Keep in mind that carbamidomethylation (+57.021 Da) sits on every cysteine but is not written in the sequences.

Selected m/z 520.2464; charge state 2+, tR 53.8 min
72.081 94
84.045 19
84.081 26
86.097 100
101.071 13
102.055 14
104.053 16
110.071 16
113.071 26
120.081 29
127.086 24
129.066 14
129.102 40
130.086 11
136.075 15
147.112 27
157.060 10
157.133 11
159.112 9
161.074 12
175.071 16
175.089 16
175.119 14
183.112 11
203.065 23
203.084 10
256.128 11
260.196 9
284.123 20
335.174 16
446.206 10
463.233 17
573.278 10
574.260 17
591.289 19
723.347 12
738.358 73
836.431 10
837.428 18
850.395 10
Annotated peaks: imm V = 72.081, imm Q-NH3 = 84.045, imm K-NH3 = 84.081, imm Q = 101.071, imm M = 104.053, imm F = 120.081, y1-H2O = 129.102, y1-NH3 = 130.086, y1 = 147.112, a2 = 175.071, b2 = 203.065, b3-H2O = 284.123, y3 = 335.174, y4-NH3 = 446.206, y4 = 463.233, y5-NH3 = 574.260, y5 = 591.289, y6 = 738.358, y7 = 837.428
Candidates, best first:
  N[Deamidated]SVFQQGMK (confidence 98%)
Mods: deamidation on N1
Formula: C44H70N12O15S
Theoretical neutral mass: 1038.4804 Da
Mass error: -2.1 ppm
Explained intensity: 58%
Backbone bonds with an ion: 6 of 8
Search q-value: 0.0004
Precursor neutral mass: 1038.478 Da
Order not shown by the fragments: N1-S2, G7-M8

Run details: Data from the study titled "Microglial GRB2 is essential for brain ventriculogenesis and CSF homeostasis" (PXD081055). Taxonomy: Mus musculus. The study asks how loss of the adaptor protein GRB2 in microglia affects brain development and cerebrospinal fluid homeostasis. Whole brains from control (Grb2 fl/fl) mice and hydrocephalic mice with microglia-specific Grb2 deletion (Cx3cr1-Cre Grb2 fl/fl) were compared by label-free proteomics. Sample details: material: whole brain; genotype: wild type (Grb2 fl/fl control). Digested with trypsin. The measurements used Q Exactive Plus as the mass spectrometer and HCD for fragmentation.